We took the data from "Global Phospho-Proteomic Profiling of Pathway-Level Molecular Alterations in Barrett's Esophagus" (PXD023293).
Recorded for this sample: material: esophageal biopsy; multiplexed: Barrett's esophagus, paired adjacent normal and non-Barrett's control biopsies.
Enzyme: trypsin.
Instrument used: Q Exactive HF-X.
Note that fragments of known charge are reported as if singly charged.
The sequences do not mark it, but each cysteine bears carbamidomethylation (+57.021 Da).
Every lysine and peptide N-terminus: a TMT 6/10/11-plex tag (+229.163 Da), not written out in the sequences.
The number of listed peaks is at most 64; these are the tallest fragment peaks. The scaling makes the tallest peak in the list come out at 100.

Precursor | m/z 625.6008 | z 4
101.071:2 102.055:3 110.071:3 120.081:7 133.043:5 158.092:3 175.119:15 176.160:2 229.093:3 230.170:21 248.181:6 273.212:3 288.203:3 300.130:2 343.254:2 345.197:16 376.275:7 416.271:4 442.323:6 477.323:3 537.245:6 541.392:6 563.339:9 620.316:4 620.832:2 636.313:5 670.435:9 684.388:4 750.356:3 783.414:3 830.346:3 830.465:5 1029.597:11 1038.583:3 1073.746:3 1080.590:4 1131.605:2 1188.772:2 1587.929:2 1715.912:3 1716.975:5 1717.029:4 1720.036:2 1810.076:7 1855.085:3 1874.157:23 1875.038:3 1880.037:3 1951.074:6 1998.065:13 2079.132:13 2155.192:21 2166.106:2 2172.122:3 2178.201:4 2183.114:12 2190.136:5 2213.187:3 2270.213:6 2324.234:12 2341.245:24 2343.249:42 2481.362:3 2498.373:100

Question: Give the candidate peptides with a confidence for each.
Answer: N[Deamidated]GNEKEVKEYAQVFR, probability 99%

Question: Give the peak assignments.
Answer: Q immonium = 101.071, E immonium = 102.055, F immonium = 120.081, y_1-NH3 = 158.092, y_1 = 175.119, tag ion = 230.170, b_1 = 345.197, y_6 = 783.414, b_13-H2O^2 = 1080.590, b_6 = 1131.605, b_8 = 1587.929, b_9 = 1716.975, y_11 = 1855.085, b_10 = 1880.037, b_11 = 1951.074, b_12 = 2079.132, y_14 = 2155.192, b_13 = 2178.201

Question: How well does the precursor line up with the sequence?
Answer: Since the calculated m/z is 625.6007, the error works out to +0.1 ppm.

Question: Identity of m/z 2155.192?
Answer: Identity of m/z 2155.192: y_14 - the last 14 residues (GNEKEVKEYAQVFR), charge 1+.

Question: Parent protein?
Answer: Catenin alpha-1 (CTNNA1, P35221), residues 410 to 424.

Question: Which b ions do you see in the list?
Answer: b1, b6, b8, b9, b10, b11, b12 and b13.